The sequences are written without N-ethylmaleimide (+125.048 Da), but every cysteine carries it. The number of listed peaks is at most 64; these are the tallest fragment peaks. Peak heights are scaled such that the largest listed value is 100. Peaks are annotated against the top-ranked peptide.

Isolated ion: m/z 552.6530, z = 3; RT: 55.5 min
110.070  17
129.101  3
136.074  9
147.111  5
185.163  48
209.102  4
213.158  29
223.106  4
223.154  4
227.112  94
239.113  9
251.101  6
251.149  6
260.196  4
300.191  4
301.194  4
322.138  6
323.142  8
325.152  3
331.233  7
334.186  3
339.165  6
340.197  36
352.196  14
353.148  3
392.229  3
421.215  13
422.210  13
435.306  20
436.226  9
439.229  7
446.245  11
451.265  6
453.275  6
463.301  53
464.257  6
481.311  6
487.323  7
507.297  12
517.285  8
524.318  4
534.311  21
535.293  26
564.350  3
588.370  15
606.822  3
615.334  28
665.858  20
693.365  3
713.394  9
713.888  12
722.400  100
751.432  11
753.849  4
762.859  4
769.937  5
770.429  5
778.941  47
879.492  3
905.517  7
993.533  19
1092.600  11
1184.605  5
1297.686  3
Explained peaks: 147.11 = y1 +K, 260.20 = y2 +L, 331.23 = y3 +A, 487.32 = y5 +GV, 588.37 = y6 +T, 751.43 = y7 +Y, 879.49 = y8 +Q, 993.53 = y9 +N, 1092.60 = y10 +V, 615.33 = y11^2 +H, 665.86 = y12^2 +T, 722.40 = y13^2 +L, 778.94 = y14^2 +L, 213.16 = b2 +VL, 564.35 = b5 +LTH, 905.52 = b8 +VNQ, 129.10 = y1-18, 606.82 = y11-17^2, 713.39 = y13-18^2, 713.89 = y13-17^2, 769.94 = y14-18^2, 770.43 = y14-17^2, 185.16 = a2, 239.11 = TH internal, 322.14 = YTG internal, 334.19 = LTH-18 internal, 352.20 = LTH internal, 451.27 = LTHV internal, 110.07 = Imm-H, 136.07 = Imm-Y
Top hit: VLLTHVNQYTGVALK
Reliability: 0.99
Alternative assignments: none in contention
Modified residues: none | Molecular formula: C76H126N20O21 | Monoisotopic mass: 1654.9406 Da | Share of listed intensity explained: 53% | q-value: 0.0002 | Precursor neutral mass: 1654.937 Da

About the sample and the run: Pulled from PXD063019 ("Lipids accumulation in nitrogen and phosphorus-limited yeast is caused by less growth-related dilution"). The study's record names Yarrowia lipolytica and Rhodotorula toruloides. Digested with trypsin. Fragmented using HCD.